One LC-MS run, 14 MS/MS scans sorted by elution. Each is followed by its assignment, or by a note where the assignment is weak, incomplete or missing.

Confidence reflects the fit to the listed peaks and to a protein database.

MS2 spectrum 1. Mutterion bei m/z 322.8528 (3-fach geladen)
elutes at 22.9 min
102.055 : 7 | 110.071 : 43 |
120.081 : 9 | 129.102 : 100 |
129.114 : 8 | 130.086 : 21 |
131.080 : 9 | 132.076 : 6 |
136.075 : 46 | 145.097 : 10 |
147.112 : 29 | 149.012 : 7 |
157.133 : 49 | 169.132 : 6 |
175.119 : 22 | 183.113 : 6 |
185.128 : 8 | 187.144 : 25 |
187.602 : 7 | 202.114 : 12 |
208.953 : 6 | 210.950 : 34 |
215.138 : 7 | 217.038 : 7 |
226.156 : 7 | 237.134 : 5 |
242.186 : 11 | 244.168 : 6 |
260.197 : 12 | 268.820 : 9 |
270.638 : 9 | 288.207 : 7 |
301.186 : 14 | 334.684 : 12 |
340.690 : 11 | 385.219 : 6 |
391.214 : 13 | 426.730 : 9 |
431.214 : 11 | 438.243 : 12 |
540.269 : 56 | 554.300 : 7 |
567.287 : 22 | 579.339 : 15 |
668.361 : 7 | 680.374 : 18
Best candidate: LATIEHGPK with an M+1 precursor (99%)
Elemental formula: C43H72N12O13 | Observed mass: 965.537 Da (M+1 peak) | Stretches of unproven order: none
Fragment assignments: 129.102 is y1-H2O, 157.133 is a2, 110.071 is imm H, 147.112 is y1, 567.287 is y5, 130.086 is y1-NH3, 680.374 is y6, 301.186 is y3, 391.214 is y7(2+), 438.243 is y4, 340.690 is y6(2+), 426.730 is y8(2+), 185.128 is b2, 226.156 is y2-H2O, 102.055 is imm E, 244.168 is y2

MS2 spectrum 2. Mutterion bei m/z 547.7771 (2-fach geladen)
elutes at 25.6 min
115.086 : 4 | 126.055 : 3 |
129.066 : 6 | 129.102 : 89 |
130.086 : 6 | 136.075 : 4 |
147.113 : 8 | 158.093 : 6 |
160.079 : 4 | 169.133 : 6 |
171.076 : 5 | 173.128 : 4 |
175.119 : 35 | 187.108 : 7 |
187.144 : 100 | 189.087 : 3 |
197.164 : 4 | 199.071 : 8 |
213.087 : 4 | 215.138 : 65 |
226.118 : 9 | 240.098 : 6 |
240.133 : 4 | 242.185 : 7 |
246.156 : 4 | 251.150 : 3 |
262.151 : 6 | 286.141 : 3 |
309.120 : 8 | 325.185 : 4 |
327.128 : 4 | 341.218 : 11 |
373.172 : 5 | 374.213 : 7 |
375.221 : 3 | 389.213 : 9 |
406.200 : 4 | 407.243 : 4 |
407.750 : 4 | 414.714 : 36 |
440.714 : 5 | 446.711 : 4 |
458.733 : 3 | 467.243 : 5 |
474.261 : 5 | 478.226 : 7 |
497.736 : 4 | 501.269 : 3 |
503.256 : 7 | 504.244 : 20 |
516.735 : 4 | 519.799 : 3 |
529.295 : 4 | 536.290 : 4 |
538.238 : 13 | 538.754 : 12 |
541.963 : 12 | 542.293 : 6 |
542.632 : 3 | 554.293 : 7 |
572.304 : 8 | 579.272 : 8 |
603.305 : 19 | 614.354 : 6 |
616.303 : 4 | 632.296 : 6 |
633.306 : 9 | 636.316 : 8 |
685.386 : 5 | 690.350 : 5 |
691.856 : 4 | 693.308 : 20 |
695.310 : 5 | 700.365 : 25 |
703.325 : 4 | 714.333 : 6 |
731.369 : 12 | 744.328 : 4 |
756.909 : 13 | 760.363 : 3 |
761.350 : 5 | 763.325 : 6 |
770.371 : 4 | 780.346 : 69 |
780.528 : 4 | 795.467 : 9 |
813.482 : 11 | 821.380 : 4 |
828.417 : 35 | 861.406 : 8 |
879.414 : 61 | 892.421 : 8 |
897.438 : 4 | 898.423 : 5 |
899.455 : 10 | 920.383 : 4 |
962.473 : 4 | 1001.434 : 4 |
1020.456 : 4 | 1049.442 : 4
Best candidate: TLVSNTSESR with an M+1 precursor (99%)
Elemental formula: C43H76N14O19 | Observed mass: 1093.540 Da (M+1 peak) | Stretches of unproven order: T1-L2, S7-E8
Fragment assignments: 187.144 is a2, 780.346 is y7, 215.138 is b2, 879.414 is y8, 175.119 is y1, 693.308 is y6, 861.406 is y8-H2O, 579.272 is y5, 478.226 is y4, 262.151 is y2, 763.325 is y7-NH3, 158.093 is y1-NH3

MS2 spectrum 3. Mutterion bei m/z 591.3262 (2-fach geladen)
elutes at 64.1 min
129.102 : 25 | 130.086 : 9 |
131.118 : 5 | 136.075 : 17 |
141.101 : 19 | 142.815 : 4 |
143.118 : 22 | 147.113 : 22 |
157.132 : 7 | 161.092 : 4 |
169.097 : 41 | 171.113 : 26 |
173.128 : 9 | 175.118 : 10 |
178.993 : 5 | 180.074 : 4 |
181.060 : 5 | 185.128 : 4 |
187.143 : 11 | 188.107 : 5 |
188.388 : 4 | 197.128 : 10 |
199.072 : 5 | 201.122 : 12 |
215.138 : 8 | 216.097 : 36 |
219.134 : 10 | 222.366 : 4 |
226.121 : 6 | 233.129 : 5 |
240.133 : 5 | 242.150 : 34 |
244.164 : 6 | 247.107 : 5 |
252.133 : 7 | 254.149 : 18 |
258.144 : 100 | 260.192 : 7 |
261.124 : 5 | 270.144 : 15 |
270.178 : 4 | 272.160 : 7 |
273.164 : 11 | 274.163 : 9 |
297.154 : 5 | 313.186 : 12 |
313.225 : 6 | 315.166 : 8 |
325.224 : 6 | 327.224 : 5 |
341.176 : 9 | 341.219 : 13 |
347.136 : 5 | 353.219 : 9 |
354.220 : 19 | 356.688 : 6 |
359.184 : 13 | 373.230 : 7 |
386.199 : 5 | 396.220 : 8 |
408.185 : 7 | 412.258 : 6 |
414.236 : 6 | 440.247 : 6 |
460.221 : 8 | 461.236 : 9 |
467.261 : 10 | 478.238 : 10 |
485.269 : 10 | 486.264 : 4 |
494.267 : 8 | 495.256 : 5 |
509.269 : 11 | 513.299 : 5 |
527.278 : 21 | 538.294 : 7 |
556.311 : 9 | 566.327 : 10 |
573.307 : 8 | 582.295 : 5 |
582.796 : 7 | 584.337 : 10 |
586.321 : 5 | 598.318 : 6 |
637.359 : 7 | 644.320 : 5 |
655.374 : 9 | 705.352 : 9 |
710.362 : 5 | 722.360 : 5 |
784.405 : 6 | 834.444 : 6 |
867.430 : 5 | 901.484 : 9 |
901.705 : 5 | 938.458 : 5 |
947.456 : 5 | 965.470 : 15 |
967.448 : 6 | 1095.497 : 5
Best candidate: AVAVATAAPATPAA (99%)
Elemental formula: C52H88N14O17 | Observed mass: 1180.638 Da | Stretches of unproven order: A1-V2, P9-T11
Fragment assignments: 258.144 is y3, 242.150 is b3, 171.113 is b2, 143.118 is a2, 527.278 is y6, 254.149 is VAT-H2O internal, 270.144 is PAT internal, 341.219 is b4, 509.269 is y6-H2O, 584.337 is b7, 566.327 is b7-H2O, 341.176 is y4-H2O, 655.374 is b8, 315.166 is ATAA internal, 637.359 is b8-H2O, 272.160 is VAT internal, 252.133 is PAT-H2O internal, 412.258 is b5, 313.225 is a4, 598.318 is y7, 513.299 is b6, 240.133 is y3-H2O, 161.092 is y2, 270.178 is VAV internal

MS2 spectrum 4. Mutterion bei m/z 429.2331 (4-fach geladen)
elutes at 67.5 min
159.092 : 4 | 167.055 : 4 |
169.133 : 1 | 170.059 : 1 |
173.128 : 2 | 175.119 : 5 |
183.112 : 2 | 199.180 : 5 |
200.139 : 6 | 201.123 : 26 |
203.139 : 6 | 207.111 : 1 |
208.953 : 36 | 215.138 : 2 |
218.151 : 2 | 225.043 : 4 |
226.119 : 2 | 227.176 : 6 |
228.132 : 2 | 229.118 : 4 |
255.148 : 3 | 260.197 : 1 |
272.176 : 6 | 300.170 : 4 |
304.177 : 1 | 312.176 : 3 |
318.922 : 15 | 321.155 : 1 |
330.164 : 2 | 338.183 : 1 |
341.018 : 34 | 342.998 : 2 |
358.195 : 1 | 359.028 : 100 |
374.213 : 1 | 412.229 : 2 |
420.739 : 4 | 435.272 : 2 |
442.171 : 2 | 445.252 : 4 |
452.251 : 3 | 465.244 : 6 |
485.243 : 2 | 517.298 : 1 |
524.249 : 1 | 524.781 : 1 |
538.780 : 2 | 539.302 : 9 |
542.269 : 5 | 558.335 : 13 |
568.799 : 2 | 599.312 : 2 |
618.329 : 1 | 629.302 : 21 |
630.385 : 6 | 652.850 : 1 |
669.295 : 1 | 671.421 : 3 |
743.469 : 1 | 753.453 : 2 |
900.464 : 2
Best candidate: PQALAPHVDFVGGLHR (90%)
Elemental formula: C78H120N24O20 | Observed mass: 1712.903 Da | Stretches of unproven order: P1-Q2, A3-L4, A5-P6, G12-L14
Fragment assignments: 539.302 is y5, 465.244 is b9(2+), 175.119 is y1, 312.176 is y2, 568.799 is y10(2+), 900.464 is y8, 226.119 is b2, 538.780 is b10(2+), 652.850 is y12(2+), 358.195 is b7(2+)

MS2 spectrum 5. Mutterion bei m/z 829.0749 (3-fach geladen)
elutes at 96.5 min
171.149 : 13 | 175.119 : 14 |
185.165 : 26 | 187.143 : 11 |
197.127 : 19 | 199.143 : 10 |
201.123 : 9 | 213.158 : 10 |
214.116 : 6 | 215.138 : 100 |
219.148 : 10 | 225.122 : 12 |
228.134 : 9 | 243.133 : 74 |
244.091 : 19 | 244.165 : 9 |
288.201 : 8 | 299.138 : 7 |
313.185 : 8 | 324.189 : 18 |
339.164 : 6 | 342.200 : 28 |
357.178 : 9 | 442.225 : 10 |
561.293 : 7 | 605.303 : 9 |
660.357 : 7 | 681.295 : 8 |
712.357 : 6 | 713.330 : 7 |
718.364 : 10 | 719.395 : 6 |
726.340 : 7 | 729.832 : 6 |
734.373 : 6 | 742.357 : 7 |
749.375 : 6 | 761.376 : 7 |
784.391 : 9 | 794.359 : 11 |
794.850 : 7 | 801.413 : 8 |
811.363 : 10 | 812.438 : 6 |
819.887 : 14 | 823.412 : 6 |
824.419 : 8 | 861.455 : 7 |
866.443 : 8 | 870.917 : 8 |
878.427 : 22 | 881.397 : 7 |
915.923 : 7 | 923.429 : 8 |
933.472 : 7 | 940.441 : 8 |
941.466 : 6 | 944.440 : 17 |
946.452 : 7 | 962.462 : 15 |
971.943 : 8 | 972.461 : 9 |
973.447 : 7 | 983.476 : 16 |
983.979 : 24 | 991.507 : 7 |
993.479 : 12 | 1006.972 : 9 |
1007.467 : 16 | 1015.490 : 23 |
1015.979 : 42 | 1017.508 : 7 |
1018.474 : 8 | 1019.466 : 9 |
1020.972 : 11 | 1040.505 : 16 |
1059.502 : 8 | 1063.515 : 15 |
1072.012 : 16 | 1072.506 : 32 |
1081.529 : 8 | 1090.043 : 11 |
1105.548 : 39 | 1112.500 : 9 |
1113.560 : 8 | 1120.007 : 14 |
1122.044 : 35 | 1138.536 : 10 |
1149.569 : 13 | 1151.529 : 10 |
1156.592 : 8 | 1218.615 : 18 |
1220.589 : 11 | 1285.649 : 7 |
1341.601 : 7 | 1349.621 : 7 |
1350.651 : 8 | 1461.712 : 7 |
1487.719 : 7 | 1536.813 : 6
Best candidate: EIVLSN[+0.9840]NDLHEAGVQM[+15.9949]LC[+57.0215]QGLK (40%); else EIVLSNN[+0.9840]DLHEAGVQM[+15.9949]LC[+57.0215]QGLK (40%)
Observed mass: 2484.203 Da
Fragment assignments for the leading candidate: 215.138 is a2, 243.133 is b2, 1015.979 is y18(2+), 1122.044 is y20(2+), 1072.506 is y19(2+), 342.200 is b3, 324.189 is b3-H2O, 1007.467 is y18-H2O(2+) 13C, 1040.505 is y19-CH4SO(2+), 1063.515 is y19-H2O(2+), 1149.569 is y10, 993.479 is y8, 225.122 is b2-H2O, 1090.043 is y20-CH4SO(2+), 1220.589 is y11, 1020.972 is b18(2+), 357.178 is EAGV internal, 228.134 is AGV internal, 1006.972 is y18-H2O(2+), 972.461 is y17(2+), 605.303 is y5, 1285.649 is y12-CH4SO

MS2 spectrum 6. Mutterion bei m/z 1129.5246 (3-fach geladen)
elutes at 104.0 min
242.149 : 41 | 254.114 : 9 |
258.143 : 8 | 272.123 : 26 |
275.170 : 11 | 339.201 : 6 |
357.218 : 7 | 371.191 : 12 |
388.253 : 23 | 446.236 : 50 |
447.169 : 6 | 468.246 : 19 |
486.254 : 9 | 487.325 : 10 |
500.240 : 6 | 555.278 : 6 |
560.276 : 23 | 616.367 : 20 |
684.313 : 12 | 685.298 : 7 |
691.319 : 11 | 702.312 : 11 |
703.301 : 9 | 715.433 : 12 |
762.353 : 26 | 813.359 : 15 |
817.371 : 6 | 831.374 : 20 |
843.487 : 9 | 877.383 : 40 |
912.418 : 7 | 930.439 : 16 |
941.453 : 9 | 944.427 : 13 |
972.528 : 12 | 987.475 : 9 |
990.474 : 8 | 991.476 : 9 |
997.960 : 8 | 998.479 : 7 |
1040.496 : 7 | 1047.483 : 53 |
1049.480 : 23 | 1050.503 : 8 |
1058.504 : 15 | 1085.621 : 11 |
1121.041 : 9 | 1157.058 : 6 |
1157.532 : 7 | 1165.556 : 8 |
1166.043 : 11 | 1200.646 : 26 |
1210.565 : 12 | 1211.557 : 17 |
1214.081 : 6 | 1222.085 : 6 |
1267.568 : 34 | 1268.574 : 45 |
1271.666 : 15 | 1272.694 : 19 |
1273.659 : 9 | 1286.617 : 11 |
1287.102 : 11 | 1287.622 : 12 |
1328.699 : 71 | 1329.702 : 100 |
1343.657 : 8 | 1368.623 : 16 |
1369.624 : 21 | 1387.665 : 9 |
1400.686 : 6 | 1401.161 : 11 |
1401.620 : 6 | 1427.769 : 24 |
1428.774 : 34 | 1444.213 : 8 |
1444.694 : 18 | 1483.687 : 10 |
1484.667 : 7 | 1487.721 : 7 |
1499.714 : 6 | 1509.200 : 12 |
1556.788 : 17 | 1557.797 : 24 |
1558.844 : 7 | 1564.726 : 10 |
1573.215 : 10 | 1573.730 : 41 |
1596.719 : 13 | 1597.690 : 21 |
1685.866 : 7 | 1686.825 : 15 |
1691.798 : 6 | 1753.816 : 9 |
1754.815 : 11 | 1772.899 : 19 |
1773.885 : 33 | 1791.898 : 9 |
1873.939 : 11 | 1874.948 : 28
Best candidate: LQEESDLELAKETFGVNN[+0.9840]TGYGIDAMNPSSR (30%); else LQEESDLELAKETFGVN[+0.9840]NTGYGIDAMNPSSR (30%)
Observed mass: 3385.552 Da
Fragment assignments for the leading candidate: 1047.483 is y10, 446.236 is y4, 1268.574 is y12 13C, 242.149 is b2, 877.383 is y8, 1267.568 is y12, 762.353 is y7, 272.123 is PSS internal, 560.276 is y5, 1369.624 is y13 13C, 1597.690 is y15, 1368.623 is y13, 944.427 is b8, 371.191 is b3, 1210.565 is y11, 1286.617 is y24(2+), 691.319 is y6, 1754.815 is y17 13C, 1573.215 is y29(2+), 1564.726 is y29-NH3(2+), 991.476 is y9 13C, 254.114 is PSS-H2O internal, 1753.816 is y17, 1165.556 is y22(2+), 990.474 is y9, 1040.496 is b9-NH3, 500.240 is b4, 1499.714 is y28-H2O(2+), 1222.085 is y23(2+), 1400.686 is y26(2+)

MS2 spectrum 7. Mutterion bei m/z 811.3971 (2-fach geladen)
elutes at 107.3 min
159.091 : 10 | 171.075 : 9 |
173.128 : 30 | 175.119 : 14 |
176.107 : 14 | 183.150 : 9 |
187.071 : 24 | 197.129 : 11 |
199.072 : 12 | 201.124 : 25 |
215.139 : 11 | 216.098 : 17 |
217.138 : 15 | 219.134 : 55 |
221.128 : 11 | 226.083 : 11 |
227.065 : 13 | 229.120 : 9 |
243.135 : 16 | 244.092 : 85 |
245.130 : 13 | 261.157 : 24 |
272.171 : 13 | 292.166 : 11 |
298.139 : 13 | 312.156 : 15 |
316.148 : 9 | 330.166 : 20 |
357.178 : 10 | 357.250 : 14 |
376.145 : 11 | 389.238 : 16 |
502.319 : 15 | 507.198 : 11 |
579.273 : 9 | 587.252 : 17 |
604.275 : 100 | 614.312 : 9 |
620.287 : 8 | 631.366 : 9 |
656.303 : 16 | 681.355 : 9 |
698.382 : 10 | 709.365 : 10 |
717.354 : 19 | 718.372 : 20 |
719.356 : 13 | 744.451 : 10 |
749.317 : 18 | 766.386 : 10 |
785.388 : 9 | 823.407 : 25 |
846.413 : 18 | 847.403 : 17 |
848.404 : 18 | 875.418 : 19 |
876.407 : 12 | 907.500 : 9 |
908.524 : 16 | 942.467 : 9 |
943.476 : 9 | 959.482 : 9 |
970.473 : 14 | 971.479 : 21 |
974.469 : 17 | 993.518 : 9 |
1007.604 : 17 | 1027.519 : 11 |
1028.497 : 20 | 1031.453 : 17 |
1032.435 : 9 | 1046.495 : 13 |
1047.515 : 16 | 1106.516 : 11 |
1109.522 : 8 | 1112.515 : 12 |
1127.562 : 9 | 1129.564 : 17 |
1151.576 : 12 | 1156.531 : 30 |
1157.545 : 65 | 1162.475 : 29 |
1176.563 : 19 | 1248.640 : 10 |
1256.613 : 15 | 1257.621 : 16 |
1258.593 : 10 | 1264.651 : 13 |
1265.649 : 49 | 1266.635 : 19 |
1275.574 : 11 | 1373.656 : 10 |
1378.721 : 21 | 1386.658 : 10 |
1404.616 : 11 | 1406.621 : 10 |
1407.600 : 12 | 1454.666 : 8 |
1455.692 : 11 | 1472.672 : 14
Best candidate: DQLNDQ[+0.9840]YLELLEK (80%); else DQLN[+0.9840]DQYLELLEK (15%)
Observed mass: 1620.780 Da
Fragment assignments for the leading candidate: 244.092 is b2, 1265.649 is y10, 1378.721 is y11, 216.098 is a2, 389.238 is y3, 502.319 is y4, 227.065 is b2-NH3, 1151.576 is y9, 226.083 is b2-H2O, 744.451 is y6, 357.178 is b3, 681.355 is y11-NH3(2+), 631.366 is y5, 907.500 is y7

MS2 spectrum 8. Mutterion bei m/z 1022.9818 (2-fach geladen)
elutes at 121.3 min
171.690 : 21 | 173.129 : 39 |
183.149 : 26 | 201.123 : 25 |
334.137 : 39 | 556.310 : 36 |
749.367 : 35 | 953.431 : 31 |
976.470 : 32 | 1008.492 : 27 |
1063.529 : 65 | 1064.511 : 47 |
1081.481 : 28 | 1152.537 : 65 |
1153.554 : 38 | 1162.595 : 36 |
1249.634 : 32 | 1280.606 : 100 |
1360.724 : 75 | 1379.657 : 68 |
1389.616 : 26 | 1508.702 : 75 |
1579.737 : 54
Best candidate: YTSIAEVQAQMEEEFLR with an M+1 precursor (90%)
Elemental formula: C89H138N22O31S | Observed mass: 2043.949 Da (M+1 peak) | Stretches of unproven order: Y1-I4, M11-R17
Fragment assignments: 1280.606 is y10, 1508.702 is y12, 1379.657 is y11, 1152.537 is y9, 1579.737 is y13, 334.137 is b3-H2O, 173.129 is SI-CO internal, 953.431 is y7, 1081.481 is y8, 201.123 is SI internal

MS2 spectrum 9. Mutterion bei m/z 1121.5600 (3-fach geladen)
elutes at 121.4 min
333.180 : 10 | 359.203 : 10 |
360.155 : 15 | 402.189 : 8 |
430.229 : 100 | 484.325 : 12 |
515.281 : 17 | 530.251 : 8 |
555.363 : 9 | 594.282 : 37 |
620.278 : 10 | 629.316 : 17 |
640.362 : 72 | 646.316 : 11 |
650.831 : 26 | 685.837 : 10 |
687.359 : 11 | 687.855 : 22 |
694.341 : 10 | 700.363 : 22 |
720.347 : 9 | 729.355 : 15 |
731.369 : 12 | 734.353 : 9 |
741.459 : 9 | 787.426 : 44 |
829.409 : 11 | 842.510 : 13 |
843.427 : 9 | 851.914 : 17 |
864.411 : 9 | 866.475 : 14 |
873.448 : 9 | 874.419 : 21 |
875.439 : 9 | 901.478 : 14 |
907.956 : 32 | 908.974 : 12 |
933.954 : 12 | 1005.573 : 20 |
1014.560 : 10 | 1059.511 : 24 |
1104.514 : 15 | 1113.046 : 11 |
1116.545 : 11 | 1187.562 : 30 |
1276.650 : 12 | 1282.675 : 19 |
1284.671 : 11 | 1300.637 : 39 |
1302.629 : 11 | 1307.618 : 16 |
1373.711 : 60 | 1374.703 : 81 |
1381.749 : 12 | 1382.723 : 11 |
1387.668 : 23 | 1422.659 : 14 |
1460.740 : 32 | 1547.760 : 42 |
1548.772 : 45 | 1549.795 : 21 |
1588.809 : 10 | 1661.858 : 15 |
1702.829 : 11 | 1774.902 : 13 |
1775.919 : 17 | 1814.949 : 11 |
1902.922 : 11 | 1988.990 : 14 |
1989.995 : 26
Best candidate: RLETEASSGQQLSSLN[+0.9840]LSSPFDLNFPLPGEK (65%); else RLETEASSGQQLSSLNLSSPFDLNFPLPGEK with an M+1 precursor (15%)
Observed mass: 3361.658 Da
Fragment assignments for the leading candidate: 430.229 is y4, 1374.703 is y12 13C, 640.362 is y6, 1373.711 is y12, 1548.772 is y14 13C, 787.426 is y7, 1547.760 is y14, 1300.637 is b12, 594.282 is b11(2+), 1460.740 is y13, 1187.562 is b11, 650.831 is b12(2+), 1989.995 is b19, 1059.511 is b10, 1387.668 is b13, 700.363 is b6, 874.419 is b8, 851.914 is b16(2+), 629.316 is b5, 1775.919 is y16, 729.355 is b14-NH3(2+), 360.155 is PFD internal, 901.478 is y8, 1276.650 is y11, 1702.829 is b16, 687.359 is y12(2+), 1902.922 is b18, 685.837 is b13-NH3(2+), 694.341 is b13(2+), 333.180 is y3, 1014.560 is y9, 734.353 is PFDLNF internal, 530.251 is b10(2+)

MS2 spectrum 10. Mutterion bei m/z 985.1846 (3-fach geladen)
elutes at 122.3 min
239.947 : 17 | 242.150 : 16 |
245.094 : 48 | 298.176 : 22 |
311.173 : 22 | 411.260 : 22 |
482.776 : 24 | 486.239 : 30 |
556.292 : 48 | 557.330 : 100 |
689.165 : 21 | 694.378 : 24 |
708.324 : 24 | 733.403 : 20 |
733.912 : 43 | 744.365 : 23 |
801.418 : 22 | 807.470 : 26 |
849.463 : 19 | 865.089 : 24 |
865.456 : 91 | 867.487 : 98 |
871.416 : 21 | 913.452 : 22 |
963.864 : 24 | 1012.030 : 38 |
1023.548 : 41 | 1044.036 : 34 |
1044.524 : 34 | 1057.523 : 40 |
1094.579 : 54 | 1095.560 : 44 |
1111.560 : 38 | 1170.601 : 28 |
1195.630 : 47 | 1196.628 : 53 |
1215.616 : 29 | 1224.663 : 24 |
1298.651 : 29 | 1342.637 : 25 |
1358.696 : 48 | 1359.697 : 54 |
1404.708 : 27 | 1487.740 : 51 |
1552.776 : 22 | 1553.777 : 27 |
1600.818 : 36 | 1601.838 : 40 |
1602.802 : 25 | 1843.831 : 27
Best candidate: IPSLLNTQPM[+15.9949]LQLEYTATDLHPEALK with an M+1 precursor (98%)
Elemental formula: C132H214N32O42S | Observed mass: 2952.532 Da (M+1 peak) | Stretches of unproven order: I1-S3, L5-Q8, P9-M10, T18-D19, P22-K26
Fragment assignments: 557.330 is y5, 867.487 is b8, 1359.697 is y12 13C, 1094.579 is y10, 1196.628 is y11 13C, 1487.740 is y13, 1358.696 is y12, 1195.630 is y11, 1023.548 is y9, 1111.560 is b10, 1600.818 is y14, 486.239 is QPM[+15.9949]L internal, 807.470 is y7, 694.378 is y6, 1224.663 is b11, 744.365 is y13(2+), 298.176 is b3, 411.260 is b4

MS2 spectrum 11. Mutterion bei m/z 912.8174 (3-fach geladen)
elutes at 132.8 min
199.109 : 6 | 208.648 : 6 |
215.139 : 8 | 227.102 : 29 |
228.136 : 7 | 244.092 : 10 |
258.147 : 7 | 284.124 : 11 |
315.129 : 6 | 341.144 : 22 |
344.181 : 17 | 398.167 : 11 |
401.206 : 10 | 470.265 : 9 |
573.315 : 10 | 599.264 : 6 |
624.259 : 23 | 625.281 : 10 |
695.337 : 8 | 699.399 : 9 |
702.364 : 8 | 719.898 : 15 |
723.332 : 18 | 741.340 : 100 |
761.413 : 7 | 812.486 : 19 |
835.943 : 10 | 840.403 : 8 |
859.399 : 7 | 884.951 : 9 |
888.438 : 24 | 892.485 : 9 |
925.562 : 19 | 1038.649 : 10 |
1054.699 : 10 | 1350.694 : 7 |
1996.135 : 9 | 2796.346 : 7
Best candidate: ITKLDQILLN[+0.9840]GNNITMLVPGGEGPEV (60%); else ITKLDQILLNGNN[+0.9840]ITMLVPGGEGPEV (15%); else ITKLDQILLNGN[+0.9840]NITMLVPGGEGPEV (10%)
Observed mass: 2735.430 Da
Fragment assignments for the leading candidate: 741.340 is y8, 227.102 is PE internal, 341.144 is PGGE internal, 812.486 is b7, 925.562 is b8, 723.332 is y8-H2O, 344.181 is y3, 719.898 is b13(2+), 284.124 is EGP internal, 398.167 is PGGEG internal, 244.092 is DQ internal, 401.206 is y4, 1038.649 is b9, 699.399 is b6, 1996.135 is b18, 892.485 is b16(2+), 215.139 is b2, 840.403 is y9, 228.136 is NI internal, 199.109 is PE-CO internal

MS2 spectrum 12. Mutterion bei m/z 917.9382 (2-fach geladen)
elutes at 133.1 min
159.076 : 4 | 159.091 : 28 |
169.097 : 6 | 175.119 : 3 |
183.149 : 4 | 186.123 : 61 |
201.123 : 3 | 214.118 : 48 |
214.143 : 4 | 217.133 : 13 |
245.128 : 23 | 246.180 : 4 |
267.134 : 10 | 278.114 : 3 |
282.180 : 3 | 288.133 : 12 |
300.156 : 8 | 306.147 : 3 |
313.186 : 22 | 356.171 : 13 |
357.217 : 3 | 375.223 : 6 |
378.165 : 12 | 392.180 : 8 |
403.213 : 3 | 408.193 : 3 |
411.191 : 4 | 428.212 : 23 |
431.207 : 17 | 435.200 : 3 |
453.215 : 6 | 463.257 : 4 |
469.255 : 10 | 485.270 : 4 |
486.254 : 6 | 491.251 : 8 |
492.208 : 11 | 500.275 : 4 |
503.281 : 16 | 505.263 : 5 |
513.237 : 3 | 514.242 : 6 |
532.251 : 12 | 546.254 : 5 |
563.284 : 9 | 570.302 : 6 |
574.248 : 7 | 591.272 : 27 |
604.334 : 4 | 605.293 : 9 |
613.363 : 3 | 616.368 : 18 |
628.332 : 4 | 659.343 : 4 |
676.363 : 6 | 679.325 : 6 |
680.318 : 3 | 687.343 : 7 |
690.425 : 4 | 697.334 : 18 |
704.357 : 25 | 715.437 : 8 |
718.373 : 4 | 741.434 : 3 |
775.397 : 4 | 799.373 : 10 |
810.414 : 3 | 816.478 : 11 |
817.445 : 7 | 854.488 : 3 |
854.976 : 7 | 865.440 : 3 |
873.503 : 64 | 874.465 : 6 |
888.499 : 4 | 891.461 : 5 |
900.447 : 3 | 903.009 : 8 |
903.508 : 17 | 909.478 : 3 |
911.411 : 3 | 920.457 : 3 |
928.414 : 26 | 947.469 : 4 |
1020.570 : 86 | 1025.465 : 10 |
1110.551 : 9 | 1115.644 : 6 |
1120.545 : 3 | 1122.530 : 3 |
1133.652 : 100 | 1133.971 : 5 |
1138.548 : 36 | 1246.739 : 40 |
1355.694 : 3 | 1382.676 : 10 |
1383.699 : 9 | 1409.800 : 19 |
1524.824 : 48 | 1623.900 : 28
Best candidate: AFHITNDEPIPFWTF (99%)
Elemental formula: C90H119N19O23 | Observed mass: 1833.862 Da | Stretches of unproven order: A1-H3, N6-D7, P11-F12, T14-F15
Fragment assignments: 1138.548 is b10, 159.091 is imm W, 928.414 is b8, 697.334 is y5, 356.171 is b3, 799.373 is b7, 267.134 is y2, 469.255 is b4, 1025.465 is b9, 1382.676 is b12, 1110.551 is a10, 570.302 is b5, 453.215 is y3, 679.325 is y5-H2O, 435.200 is y3-H2O, 810.414 is y6, 1120.545 is b10-H2O, 513.237 is b9(2+)

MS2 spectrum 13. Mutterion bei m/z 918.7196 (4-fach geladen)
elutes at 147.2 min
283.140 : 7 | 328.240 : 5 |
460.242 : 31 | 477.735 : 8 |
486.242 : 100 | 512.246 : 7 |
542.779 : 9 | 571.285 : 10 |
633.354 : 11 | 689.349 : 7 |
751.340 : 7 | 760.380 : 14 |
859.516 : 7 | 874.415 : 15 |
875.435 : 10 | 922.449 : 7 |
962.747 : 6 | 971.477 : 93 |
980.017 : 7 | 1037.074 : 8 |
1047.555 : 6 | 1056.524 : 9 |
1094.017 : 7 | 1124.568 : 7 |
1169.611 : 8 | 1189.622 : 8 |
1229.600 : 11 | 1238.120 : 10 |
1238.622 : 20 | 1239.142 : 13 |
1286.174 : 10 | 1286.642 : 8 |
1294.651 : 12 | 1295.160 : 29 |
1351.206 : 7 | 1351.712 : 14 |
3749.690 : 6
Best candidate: EKIEAELQDICNDVLELLDKYLIPNATQPESK (90%)
Elemental formula: C161H263N39O56S | Observed mass: 3670.849 Da | Stretches of unproven order: E1-D9, C11-D13, V14-L15, E16-Y21, T27-Q28, P29-K32
Fragment assignments: 486.242 is y9(2+), 971.477 is y9, 460.242 is y4, 1295.160 is b22(2+) 13C, 1238.622 is b21(2+) 13C, 874.415 is y8, 1351.712 is b23(2+) 13C, 760.380 is y7, 1294.651 is b22(2+), 1229.600 is b21-NH3(2+), 1238.120 is b21(2+), 1286.174 is b22-NH3(2+), 542.779 is y10(2+), 1056.524 is b9, 1169.611 is b10, 477.735 is y9-NH3(2+), 980.017 is y17(2+), 283.140 is PNA internal, 512.246 is PNATQ internal, 689.349 is y6, 751.340 is b13(2+), 1351.206 is b23(2+)

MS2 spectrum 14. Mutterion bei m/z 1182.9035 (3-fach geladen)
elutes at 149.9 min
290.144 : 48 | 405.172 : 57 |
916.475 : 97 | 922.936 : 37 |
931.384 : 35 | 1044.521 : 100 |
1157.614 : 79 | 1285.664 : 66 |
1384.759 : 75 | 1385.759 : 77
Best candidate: EEAATEIMEHLYDDITEAVVQLQGEVLLDDR with an M+2 precursor (60%)
Observed mass: 3545.689 Da (M+2 peak)
Fragment assignments: 1044.521 is y9, 916.475 is y8, 1157.614 is y10, 1385.759 is y12 13C, 1384.759 is y12, 1285.664 is y11, 405.172 is y3, 290.144 is y2

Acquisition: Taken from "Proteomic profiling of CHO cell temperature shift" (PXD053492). Species of origin: Cricetulus griseus. Sample conditions: strain: CHO-K1 (monoclonal antibody producing); material: cells; medium: SFM-II; treatment: 37 °C (no shift). Enzyme: trypsin. Acquisition: HCD on Orbitrap Eclipse.